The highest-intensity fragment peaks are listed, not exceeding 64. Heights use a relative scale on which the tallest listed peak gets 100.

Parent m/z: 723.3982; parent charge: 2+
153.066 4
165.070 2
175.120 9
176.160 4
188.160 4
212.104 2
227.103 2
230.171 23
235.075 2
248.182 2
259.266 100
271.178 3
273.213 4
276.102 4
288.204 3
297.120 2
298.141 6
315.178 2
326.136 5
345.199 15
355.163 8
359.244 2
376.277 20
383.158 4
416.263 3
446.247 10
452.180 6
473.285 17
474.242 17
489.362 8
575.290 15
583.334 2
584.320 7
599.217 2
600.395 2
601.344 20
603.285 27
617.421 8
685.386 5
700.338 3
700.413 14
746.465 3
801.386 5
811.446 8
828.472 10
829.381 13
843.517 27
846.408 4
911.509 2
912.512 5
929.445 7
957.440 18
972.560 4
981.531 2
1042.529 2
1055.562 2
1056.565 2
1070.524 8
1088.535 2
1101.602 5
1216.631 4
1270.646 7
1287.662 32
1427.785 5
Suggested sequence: (tmt)-DEEPEQIK(tmt), almost certain
Molecular formula: C57[13C]8H106N12[15N]2O22 | Calculated monoisotopic mass: 1444.7815 Da | Mass error: +0.2 ppm | Matched intensity: 43% | Bond coverage: 7 of 7 | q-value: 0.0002 | From protein: NADH dehydrogenase-like protein YumB (yumB, O05267) | Protein positions: 249-256 | Species: Bacillus subtilis | Measured neutral mass: 1444.782 Da | Order not fixed by the main ion series: none
Matched peaks: b3 603.29; y5 843.52; tag ion 230.17; y1 376.28; b6 957.44; b2 474.24; b1 345.20; a3 575.29; b5 829.38; a2 446.25; int. PEQ 355.16; y2 489.36; y3 617.42; b7 1070.52; a6 929.45; y7 1101.60; a5 801.39; y6 972.56; b4 700.34; y4 746.47; y3-NH3 600.40; a7 1042.53

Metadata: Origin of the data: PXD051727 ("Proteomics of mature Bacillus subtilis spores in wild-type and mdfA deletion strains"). In terms of species, the sample is from Bacillus subtilis PY79. Conditions of this sample: strain: PY79; material: mature spores; extract: high pH reversed-phase peptide fraction; fraction: 1. Digestion enzyme: trypsin. Instrument = Orbitrap Fusion.